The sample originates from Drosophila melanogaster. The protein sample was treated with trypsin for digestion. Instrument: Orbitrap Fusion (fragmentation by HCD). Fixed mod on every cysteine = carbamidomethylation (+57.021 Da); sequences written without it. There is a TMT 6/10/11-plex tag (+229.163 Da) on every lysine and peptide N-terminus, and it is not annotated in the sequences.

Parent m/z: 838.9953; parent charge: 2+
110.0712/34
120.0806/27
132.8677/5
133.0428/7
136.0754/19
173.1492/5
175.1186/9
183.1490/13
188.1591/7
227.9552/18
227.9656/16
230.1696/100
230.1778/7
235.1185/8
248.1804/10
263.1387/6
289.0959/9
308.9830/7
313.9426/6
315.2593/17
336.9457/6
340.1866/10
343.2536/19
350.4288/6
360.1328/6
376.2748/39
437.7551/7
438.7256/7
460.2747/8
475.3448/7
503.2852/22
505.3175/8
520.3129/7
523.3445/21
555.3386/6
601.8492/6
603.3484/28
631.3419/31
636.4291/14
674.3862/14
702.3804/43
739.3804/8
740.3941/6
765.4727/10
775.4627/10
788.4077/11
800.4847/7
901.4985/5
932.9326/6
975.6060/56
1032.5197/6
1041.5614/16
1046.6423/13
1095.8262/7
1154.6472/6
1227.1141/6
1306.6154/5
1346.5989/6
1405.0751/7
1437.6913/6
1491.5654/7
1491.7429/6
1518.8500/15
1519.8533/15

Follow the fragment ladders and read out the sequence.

Given a precursor m/z of 838.9953 and a charge of 2+, the neutral mass equals 1675.976 Da.

We read the y series from the C-terminus, starting from water plus a proton (19.018):
y1 376.2748: +357.2570 = K(+229.16)
y2 523.3445: +147.0697 = F
y3 636.4291: +113.0846 = L/I
y4 765.4727: +129.0436 = E
y6 975.6060: +210.1333 = possibly L/I + P
y7 1046.6423: +71.0363 = A
The last y ion falls 630.34 short of MH+, which corresponds to residues not identified by this step

b series, N-terminal residue first, counted from a proton (1.007):
b1 343.2536: +342.2463 = L/I with the terminal +229.16
b2 503.2852: +160.0316 = C(+57.02)
b3 631.3419: +128.0567 = Q
b4 702.3804: +71.0385 = A
b? 1041.5614: +339.1810 = residues not identified by this step
b? 1154.6472: +113.0858 = L/I
MH+ minus water minus the last b ion: 504.33 = possibly F + K(+229.16)

These singly charged ions give only part of the sequence: LCQA[210.1333]ELFK. Mass does not tell L from I, so L stands for either.

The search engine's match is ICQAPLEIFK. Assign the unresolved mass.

PL accounts for the 210.1333 gap (calc. 210.137).
Calculated mass 1675.974 Da; observed 1675.976 Da.

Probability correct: 0.99
Fragment matches:
  376.27 y1+ +K
  523.34 y2+ +F
  636.43 y3+ +I
  765.47 y4+ +E
  975.61 y6+ +PL
  1046.64 y7+ +A
  343.25 b1+ +I
  503.29 b2+ +C
  631.34 b3+ +Q
  702.38 b4+ +A
  1041.56 b7+ +PLE
  1154.65 b8+ +I
  315.26 a1+
  603.35 a3+
  674.39 a4+
  289.10 internal CQ
  340.19 internal PLE
  360.13 internal CQA
  120.08 Imm-F
  133.04 Imm-C(cam)
  230.17 whole tag